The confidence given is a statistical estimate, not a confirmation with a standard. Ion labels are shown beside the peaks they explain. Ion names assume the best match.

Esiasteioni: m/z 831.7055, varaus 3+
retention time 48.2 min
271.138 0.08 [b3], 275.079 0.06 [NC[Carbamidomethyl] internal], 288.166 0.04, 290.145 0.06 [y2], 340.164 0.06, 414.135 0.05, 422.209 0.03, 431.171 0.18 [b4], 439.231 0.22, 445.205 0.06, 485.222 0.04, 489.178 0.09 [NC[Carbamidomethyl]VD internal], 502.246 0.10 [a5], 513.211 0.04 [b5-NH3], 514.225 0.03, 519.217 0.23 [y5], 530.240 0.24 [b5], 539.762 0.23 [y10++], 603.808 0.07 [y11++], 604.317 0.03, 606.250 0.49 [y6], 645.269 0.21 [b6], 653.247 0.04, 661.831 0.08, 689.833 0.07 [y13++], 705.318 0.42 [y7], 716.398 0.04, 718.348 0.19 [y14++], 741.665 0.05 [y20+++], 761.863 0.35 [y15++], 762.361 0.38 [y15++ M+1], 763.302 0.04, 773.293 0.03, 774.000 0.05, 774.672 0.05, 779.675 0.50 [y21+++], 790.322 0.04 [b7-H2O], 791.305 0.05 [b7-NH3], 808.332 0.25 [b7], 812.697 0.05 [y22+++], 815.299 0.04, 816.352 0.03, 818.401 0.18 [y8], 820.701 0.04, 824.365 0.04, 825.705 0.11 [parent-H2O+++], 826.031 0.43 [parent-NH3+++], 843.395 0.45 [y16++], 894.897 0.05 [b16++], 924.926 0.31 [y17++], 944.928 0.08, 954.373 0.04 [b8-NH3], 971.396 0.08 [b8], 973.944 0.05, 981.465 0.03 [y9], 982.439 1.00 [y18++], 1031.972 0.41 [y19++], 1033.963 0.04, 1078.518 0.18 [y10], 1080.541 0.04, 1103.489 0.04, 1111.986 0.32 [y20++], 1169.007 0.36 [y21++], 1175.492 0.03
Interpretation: GVNC[Carbamidomethyl]VDYYSGGDKPYLVSGGDDR, 0.99
PTMs: carbamidomethylation on C4 | Chemical formula: C106H157N29O39S | Mass error: +1.3 ppm | Intensity explained: 86% | Stretches of unproven order: G11-D12, G19-D21, D22-R23

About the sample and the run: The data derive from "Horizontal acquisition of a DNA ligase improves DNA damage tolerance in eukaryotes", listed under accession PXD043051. Organism of origin: Adineta vaga. Conditions of this sample: material: whole animal soluble protein extract. Proteolysis was carried out with trypsin. Mass spectrometer: timsTOF Pro.